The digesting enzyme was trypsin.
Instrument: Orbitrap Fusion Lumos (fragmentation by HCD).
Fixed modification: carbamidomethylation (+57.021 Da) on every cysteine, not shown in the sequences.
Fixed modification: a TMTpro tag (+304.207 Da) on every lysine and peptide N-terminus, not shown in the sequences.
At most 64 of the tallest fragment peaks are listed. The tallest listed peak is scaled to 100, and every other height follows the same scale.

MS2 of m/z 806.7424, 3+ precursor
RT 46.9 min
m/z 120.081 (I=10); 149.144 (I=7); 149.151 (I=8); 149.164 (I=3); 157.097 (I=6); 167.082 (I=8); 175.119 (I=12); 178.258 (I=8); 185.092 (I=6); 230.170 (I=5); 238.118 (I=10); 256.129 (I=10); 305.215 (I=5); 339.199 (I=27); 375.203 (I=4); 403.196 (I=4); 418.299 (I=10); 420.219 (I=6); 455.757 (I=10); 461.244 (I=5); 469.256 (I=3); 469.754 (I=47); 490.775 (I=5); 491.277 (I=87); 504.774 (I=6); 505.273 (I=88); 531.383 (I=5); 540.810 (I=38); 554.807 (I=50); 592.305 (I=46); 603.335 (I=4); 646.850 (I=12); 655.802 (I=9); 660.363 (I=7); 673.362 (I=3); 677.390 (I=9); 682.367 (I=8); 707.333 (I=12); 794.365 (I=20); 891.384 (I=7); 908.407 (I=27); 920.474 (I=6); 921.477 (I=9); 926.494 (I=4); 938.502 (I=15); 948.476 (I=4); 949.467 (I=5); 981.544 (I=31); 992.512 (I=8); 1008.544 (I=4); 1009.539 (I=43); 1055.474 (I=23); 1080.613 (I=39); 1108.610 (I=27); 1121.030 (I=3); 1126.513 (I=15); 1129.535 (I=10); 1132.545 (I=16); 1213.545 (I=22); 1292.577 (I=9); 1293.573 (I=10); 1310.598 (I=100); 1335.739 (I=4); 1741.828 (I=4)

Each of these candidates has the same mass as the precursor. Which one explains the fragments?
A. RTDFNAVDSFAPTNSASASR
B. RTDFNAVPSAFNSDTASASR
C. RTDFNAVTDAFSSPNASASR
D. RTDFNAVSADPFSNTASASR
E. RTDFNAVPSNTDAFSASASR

RTDFNAVPSAFNSDTASASR, option B. Ion matches (b and y): 13 for A, 23 for B, 13 for C, 14 for D and 17 for E.

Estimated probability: 99%
Matched peaks: imm F at 120.081, internal PS-CO at 157.097, internal PS-H2O at 167.082, y1 at 175.119, internal PS at 185.092, internal PSA-H2O at 238.118, internal PSA at 256.129, cleaved tag at 305.215, b3++ at 339.199, y4-NH3 at 403.196, y4 at 420.219, b5-NH3++ at 461.244, b5++ at 469.754, b6++ at 505.273, b7++ at 554.807, y6 at 592.305, b8++ at 603.335, b9++ at 646.850, y13++ at 655.802, b3-NH3 at 660.363, b10-H2O++ at 673.362, b3 at 677.390, b10++ at 682.367, y7 at 707.333, y8 at 794.365, y9-NH3 at 891.384, y9 at 908.407, b5-NH3 at 921.477, b5 at 938.502, a6 at 981.544, b6-NH3 at 992.512, b6 at 1009.539, y10 at 1055.474, a7 at 1080.613, b7 at 1108.610, y11 at 1126.513, y12 at 1213.545, y13-H2O at 1292.577, y13-NH3 at 1293.573, y13 at 1310.598, y17 at 1741.828